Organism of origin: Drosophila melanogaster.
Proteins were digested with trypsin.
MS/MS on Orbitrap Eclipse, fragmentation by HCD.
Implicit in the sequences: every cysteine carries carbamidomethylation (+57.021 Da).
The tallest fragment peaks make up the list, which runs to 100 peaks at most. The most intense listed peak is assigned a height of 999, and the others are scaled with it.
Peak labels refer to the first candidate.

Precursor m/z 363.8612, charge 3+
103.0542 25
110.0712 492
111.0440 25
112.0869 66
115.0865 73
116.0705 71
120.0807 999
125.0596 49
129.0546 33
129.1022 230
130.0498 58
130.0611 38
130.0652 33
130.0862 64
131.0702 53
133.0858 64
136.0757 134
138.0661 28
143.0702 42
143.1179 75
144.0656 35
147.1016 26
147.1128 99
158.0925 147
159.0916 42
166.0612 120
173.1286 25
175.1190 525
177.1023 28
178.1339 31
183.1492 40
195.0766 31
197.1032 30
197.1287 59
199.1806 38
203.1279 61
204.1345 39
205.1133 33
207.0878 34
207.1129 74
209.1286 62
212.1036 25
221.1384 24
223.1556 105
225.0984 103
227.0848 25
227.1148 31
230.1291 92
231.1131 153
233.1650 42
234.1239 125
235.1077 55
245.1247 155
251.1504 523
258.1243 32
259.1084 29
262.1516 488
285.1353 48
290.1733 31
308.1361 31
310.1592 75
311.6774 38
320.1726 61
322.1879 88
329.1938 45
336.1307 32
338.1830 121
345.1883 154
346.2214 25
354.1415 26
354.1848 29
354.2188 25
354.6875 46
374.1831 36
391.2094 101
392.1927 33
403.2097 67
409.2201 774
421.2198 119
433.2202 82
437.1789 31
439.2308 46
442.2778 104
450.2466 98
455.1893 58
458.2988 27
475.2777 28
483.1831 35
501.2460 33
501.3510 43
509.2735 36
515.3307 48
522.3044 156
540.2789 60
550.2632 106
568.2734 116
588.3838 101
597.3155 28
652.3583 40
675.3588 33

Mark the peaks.
ion	m/z
y1	175.1190
y2	262.1516
y3	409.2201
y3++	205.1133
y4	522.3044
b2	251.1504
b3	338.1830
b4	439.2308
b5	568.2734
y1-NH3	158.0925
y2-NH3	245.1247
y3-H2O	391.2094
y3-NH3	392.1927
b3-H2O	320.1726
b4-H2O	421.2198
b5-H2O	550.2632
a2	223.1556
a5	540.2789
internal HS-CO	197.1032
internal HS-H2O	207.0878
internal FS-CO	207.1129
internal HS	225.0984
internal FS	235.1077
internal HSTE	455.1893
Imm-H	110.0712
Imm-R-NH3	112.0869
Imm-F	120.0807

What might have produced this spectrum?
LHSTELFSR
How sure: confident, 99%

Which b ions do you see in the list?
b2, b3, b4 and b5.

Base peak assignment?
That's Imm-F at m/z 120.0807, in other words the immonium ion of phenylalanine.